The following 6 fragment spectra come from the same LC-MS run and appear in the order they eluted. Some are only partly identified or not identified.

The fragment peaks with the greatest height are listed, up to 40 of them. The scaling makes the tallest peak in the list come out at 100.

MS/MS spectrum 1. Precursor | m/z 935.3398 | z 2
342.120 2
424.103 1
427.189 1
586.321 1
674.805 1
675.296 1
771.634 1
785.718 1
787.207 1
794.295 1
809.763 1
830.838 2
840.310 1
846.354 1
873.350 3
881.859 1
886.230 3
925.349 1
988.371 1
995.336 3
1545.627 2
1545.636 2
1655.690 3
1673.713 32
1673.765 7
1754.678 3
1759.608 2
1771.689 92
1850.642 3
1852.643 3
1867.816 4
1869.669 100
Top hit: [+42.0106]-S[+79.9663]DVEENNFEGRES[+79.9663]R [probable]
PTMs: acetylation on the N-terminus, phosphorylation on S1 and phosphorylation on S13
Explained intensity: 38%
Peak identities:
y2+ +S[+79.9663]R: 342.12
y12+: 1545.64
y13++ +D: 830.84
b3+ +[+42.0106]-S[+79.9663]DV: 424.10
y11-H3PO4++: 674.81
p+: 1869.67

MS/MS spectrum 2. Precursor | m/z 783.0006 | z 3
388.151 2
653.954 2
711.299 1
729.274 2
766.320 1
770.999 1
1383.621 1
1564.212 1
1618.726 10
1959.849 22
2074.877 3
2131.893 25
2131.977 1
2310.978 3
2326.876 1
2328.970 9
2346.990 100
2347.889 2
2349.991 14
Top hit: SQGDPEDPHDEHY[+79.9663]LLATQSK [uncertain]
Peak identities:
y13+: 1618.73
y16+ +PED: 1959.85
y17+ +D: 2074.88
y18+ +G: 2131.89
y18+++: 711.30
b4+: 388.15
b7+ +PED: 729.27
p+: 2346.99

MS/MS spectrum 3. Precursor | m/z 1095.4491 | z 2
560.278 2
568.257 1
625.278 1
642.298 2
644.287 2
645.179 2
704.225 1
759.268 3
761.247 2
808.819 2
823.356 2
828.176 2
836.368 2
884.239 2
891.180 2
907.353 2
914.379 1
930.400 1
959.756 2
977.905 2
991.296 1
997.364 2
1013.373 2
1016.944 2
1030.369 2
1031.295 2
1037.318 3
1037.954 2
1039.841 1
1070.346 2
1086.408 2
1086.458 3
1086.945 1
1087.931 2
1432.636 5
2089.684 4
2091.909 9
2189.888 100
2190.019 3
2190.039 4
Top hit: SSSTS[+79.9663]DIPEPLC[+57.0215]SDSSQGQK [outside chance]; or S[+79.9663]SSTSDIPEPLC[+57.0215]SDSSQGQK [outside chance]; or SSS[+79.9663]TSDIPEPLC[+57.0215]SDSSQGQK [outside chance]
Same sequence; the site is what is uncertain.
Peak identities for the first candidate:
y8+: 836.37
y13+: 1432.64
y16++ +S[+79.9663]DI: 914.38
b6+: 645.18
p-H2O++: 1086.46
p-NH3++: 1086.95
p+: 2189.89

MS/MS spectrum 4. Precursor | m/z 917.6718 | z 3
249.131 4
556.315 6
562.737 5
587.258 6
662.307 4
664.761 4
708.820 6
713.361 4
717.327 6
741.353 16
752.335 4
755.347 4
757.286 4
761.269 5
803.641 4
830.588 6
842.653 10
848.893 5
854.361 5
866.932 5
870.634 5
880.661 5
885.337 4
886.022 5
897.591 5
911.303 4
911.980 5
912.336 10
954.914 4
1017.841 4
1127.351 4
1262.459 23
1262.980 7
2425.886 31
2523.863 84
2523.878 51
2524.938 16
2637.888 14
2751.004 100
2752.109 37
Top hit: INPDNYGMDLNS[+79.9663]DDS[+79.9663]TDDEAHPR [outside chance]; or INPDNYGMDLNS[+79.9663]DDST[+79.9663]DDEAHPR [outside chance]; or INPDNYGMDLNSDDS[+79.9663]T[+79.9663]DDEAHPR [outside chance]
Same sequence; the site is what is uncertain.
Peak identities for the first candidate:
y17++: 1017.84
y21+: 2523.86
y21++: 1262.46
y22+ +N: 2637.89
b6+: 717.33
y10-H3PO4++: 562.74
y21-H3PO4+: 2425.89
p-NH3+++: 911.98
p+: 2751.00

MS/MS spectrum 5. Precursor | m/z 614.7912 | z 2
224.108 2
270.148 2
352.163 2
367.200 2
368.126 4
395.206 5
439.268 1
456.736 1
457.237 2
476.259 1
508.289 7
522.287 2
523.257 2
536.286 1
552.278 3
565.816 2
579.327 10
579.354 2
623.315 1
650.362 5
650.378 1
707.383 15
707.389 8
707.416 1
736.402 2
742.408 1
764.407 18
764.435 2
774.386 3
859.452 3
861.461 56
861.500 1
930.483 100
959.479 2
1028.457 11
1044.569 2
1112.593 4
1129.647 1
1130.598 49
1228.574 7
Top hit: SLS[+79.9663]PGGAALGYR [secure]
PTMs: phosphorylation on S3
Explained intensity: 73%
Peak identities:
y3+ +GYR: 395.21
y4+ +L: 508.29
y5+ +A: 579.33
y6+ +A: 650.36
y7+ +G: 707.38
y8+ +G: 764.41
y9+ +P: 861.46
y10+ +S[+79.9663]: 1028.46
b3+ +SLS[+79.9663]: 368.13
y10-H3PO4+: 930.48
y11-H3PO4++: 522.29
b3-H3PO4+: 270.15
b4-H3PO4+: 367.20
b7-H3PO4+: 552.28
b8-H3PO4+: 623.32
b9-H3PO4+: 736.40
p+: 1228.57

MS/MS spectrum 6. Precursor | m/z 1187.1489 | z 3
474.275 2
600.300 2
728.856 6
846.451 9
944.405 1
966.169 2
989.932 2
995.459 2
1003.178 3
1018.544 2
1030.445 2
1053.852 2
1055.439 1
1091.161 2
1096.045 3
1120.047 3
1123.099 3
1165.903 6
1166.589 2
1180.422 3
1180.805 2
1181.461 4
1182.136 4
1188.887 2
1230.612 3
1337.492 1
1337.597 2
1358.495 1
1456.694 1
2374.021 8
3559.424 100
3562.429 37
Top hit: DHGFEVASTS[+79.9663]PEDES[+79.9663]PGSNPEPDATPFQEGLR [favoured]; or DHGFEVASTS[+79.9663]PEDESPGS[+79.9663]NPEPDATPFQEGLR [outside chance]
Same sequence; the site is what is uncertain.
Peak identities for the first candidate:
y4+: 474.28
y7+ +PFQ: 846.45
y9+ +AT: 1018.54
y11+ +PD: 1230.61
y13+ +PE: 1456.69
y13++: 728.86
y18++: 989.93
b9+: 944.41
b12+ +S[+79.9663]PE: 1337.49
p-NH3+++: 1181.46
p+: 3559.42

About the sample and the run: The biological material was derived from Homo sapiens. Experimental condition: strain: HEK293T; material: cell lysate; extract: TiO2 phosphopeptide enrichment. The sample was digested using trypsin.